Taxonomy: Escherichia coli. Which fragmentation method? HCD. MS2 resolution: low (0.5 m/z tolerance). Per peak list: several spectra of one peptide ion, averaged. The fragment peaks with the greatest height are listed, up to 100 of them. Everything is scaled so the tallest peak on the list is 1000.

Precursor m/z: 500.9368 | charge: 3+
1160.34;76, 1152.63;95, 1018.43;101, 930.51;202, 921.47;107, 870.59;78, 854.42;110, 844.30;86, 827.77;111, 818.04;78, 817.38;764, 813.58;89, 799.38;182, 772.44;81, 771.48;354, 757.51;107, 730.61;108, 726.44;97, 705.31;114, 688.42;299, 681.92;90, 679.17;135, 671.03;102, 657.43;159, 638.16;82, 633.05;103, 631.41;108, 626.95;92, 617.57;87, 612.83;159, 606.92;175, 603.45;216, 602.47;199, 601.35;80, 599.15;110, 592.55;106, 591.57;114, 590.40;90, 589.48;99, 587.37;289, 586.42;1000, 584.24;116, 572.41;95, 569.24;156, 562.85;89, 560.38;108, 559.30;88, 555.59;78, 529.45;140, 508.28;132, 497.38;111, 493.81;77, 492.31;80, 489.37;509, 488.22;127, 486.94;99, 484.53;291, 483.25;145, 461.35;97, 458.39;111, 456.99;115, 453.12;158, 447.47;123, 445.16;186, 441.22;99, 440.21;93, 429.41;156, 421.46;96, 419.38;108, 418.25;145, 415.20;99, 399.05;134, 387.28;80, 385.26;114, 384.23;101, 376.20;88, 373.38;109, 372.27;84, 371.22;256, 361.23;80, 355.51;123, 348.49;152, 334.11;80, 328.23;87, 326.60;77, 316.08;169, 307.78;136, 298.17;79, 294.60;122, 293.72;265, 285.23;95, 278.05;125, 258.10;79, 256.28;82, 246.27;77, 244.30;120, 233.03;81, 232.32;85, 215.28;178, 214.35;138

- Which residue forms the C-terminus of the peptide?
  The residue is arginine (R).

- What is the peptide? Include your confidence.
  - IEQIFVNAPAGWR, 0.99

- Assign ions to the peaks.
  {"361.23": "y2", "371.22": "b3", "372.27": "b3+i", "418.25": "y3", "458.39": "b8^2", "489.37": "y4", "586.42": "y5", "587.37": "y5+i", "603.45": "a5", "631.41": "b5", "657.43": "y6", "771.48": "y7", "772.44": "y7+i", "870.59": "y8"}

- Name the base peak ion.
  For m/z 586.42, the assignment is y5: the last 5 residues (PAGWR), charge 1+.

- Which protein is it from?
  Glutamate synthase [NADPH] large chain (gltB, P09831), residues 137 to 149.

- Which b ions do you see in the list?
  b3, b5 and b8.

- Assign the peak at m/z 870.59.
  You are looking at y8 at m/z 870.59, which corresponds to the last 8 residues (VNAPAGWR), charge 1+.